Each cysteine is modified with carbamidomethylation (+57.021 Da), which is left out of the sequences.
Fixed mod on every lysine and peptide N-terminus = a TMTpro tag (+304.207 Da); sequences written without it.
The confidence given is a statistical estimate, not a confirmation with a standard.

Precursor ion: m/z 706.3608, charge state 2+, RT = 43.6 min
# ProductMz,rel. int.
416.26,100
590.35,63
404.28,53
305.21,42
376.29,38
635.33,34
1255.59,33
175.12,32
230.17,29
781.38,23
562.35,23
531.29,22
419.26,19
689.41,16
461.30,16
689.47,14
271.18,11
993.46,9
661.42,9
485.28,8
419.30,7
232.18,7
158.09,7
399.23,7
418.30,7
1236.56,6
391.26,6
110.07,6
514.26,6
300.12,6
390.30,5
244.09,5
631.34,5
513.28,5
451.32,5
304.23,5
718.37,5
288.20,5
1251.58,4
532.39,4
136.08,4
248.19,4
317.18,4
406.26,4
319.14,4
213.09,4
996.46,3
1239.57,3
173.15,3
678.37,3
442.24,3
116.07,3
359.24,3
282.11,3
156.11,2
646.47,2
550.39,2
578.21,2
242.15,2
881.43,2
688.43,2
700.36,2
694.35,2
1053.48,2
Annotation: {"y1": 175.12, "y2": 288.20, "y3": 359.24, "y4": 416.26, "y5": 531.29, "y6": 694.35, "y7": 781.38, "y9": 993.46, "b1": 419.26, "b3": 631.34, "b4": 718.37, "b5": 881.43, "b6": 996.46, "b7": 1053.48, "y1-NH3": 158.09, "y2-NH3": 271.18, "y4-NH3": 399.23, "y5-NH3": 514.26, "b4-H2O": 700.36, "a1": 391.26, "internal-GAI": 242.15, "internal-N[Deamidated]GA": 244.09, "internal-PDS-H2O": 282.11, "internal-PDS": 300.12, "internal-PDSYN[Deamidated]": 578.21, "imm. Y": 136.08, "tag ion": 305.21}
First choice: NPDSYN[Deamidated]GAIR
Reliability: almost certain
Molecular formula: C54[13C]7H95N15[15N]2O21
Backbone bonds with an ion: 8 of 9
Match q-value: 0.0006
From protein: NudC domain-containing protein 3 (Nudcd3, Q8R1N4)

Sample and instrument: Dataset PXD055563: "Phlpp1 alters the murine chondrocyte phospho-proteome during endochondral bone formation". The biological material was derived from Mus musculus. Recorded for this sample: material: chondrocytes; extract: total protein (unenriched); fraction: 01. The peptides come from proteins digested with trypsin. The measurements were made on Orbitrap Fusion Lumos.